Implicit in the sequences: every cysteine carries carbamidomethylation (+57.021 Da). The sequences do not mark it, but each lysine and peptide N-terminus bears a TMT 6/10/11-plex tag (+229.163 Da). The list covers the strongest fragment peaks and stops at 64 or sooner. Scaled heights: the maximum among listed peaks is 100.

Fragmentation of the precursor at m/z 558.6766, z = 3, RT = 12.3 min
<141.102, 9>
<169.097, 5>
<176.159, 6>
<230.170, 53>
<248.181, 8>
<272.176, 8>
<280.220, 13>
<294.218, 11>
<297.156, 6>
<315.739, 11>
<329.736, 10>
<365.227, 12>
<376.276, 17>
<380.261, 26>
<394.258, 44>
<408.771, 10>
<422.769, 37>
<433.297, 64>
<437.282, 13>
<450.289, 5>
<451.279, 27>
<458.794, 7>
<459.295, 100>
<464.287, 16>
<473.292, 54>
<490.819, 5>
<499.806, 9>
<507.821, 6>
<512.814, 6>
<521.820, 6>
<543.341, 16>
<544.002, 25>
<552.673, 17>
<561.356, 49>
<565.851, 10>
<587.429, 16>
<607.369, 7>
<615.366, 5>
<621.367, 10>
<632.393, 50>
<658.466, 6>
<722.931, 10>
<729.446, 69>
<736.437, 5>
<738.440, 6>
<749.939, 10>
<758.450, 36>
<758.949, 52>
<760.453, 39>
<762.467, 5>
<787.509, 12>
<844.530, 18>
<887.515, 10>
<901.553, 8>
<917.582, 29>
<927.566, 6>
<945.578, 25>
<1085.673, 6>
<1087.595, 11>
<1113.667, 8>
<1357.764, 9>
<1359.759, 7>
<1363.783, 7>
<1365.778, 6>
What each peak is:
- 376.276: y1
- 433.297: y2
- 561.356: y3
- 632.393: y4
- 729.446: y5
- 365.227: y5^2+
- 887.515: y7
- 1087.595: y9
- 587.429: b1
- 294.218: b1^2+
- 658.466: b2
- 329.736: b2^2+
- 787.509: b3
- 394.258: b3^2+
- 844.530: b4
- 422.769: b4^2+
- 945.578: b5
- 473.292: b5^2+
- 521.820: b6^2+
- 1113.667: b7
- 621.367: b8^2+
- 615.366: y4-NH3
- 927.566: b5-H2O
- 464.287: b5-H2O^2+
- 512.814: b6-H2O^2+
- 917.582: a5
- 1085.673: a7
- 552.673: prec-H2O^3+
- 141.102: internal PA-CO
- 169.097: internal PA
- 297.156: internal PAQ
- 230.170: intact tag
Best match: KAEGTPAQGK
Reliability: very high
Modifications: only the fixed ones; Chemical formula: C65[13C]12H131N16[15N]3O21; Calculated monoisotopic mass: 1673.0081 Da; Intensity explained: 58%; Bond coverage: 9 of 9; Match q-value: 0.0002; Source protein: Ribosome-binding protein 1 (Rrbp1, F1M853); Residues: 531-540; Order not fixed by the main ion series: none

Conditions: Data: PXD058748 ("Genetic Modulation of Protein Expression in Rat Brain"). Sample organism: Rattus norvegicus. Conditions of this sample: material: whole brain. The enzyme used for digestion was trypsin. MS/MS on Orbitrap Fusion, fragmentation by HCD.